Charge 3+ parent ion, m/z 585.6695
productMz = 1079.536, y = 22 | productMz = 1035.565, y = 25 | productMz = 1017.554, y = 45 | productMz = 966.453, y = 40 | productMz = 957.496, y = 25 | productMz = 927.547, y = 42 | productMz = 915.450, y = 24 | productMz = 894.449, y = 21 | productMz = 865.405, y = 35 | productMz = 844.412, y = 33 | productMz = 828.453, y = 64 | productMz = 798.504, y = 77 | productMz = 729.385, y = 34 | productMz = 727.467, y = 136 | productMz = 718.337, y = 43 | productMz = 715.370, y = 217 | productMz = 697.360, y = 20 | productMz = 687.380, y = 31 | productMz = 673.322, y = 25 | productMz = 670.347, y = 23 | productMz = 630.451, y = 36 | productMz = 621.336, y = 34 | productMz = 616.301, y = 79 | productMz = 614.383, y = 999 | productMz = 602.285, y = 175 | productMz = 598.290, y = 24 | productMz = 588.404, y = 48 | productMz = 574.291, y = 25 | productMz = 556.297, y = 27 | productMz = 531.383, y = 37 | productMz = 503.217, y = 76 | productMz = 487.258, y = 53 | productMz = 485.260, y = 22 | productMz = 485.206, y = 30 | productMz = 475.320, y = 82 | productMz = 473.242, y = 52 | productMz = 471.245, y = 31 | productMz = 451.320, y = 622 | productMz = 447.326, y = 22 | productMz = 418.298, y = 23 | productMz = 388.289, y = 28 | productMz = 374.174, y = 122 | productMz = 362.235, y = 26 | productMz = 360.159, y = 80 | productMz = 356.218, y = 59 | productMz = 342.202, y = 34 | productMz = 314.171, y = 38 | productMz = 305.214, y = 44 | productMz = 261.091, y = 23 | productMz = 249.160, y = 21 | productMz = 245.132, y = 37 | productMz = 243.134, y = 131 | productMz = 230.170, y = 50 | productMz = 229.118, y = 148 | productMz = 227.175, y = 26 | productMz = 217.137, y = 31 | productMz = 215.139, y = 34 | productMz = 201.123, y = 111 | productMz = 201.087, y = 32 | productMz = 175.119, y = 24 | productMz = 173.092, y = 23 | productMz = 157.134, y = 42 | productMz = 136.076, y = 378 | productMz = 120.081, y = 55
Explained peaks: 451.320: y1 +K[TMTpro], 614.383: y2 +Y, 727.467: y3 +I, 798.504: y4 +A, 927.547: y5 +E, 229.118: b2 +VE, 360.159: b3 +M, 473.242: b4 +L, 602.285: b5 +E, 715.370: b6 +I, 828.453: b7 +I, 957.496: b8 +E, 697.360: b6-H2O, 201.123: a2, 574.291: a5, 173.092: int(EA-CO), 201.087: int(EA), 215.139: int(LE-CO), 217.137: int(ML-CO), 227.175: int(II), 243.134: int(LE), 245.132: int(ML), 261.091: int(EM), 314.171: int(IEA), 356.218: int(LEI), 374.174: int(EML), 485.260: int(EIIE), 487.258: int(MLEI), 503.217: int(EMLE), 136.076: imm(Y), 305.214: cleaved tag
Peptide: VEMLEIIEAIYK[TMTpro]
Confidence: almost certain
Molecular formula: C75[13C]7H136N14[15N]2O23S | Theoretical neutral mass: 1753.9861 Da | Backbone bonds with an ion: 10 of 11 | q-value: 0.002 | From protein: Visinin-like protein 1 (Vsnl1, P62762) | Protein positions: 119-130 | Taxon: Rattus norvegicus | Neutral mass: 1753.987 Da

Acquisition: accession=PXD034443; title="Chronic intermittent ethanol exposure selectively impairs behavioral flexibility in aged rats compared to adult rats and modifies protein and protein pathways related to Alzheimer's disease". The sample analysed here came from Rattus norvegicus. Recorded for this sample: material: hippocampus; time: aged (70 weeks old at start); tmt mix: ethanol gavage and water gavage rats; fraction: 2. Enzymatic digestion was performed using trypsin. Instrument for these spectra: Q Exactive HF.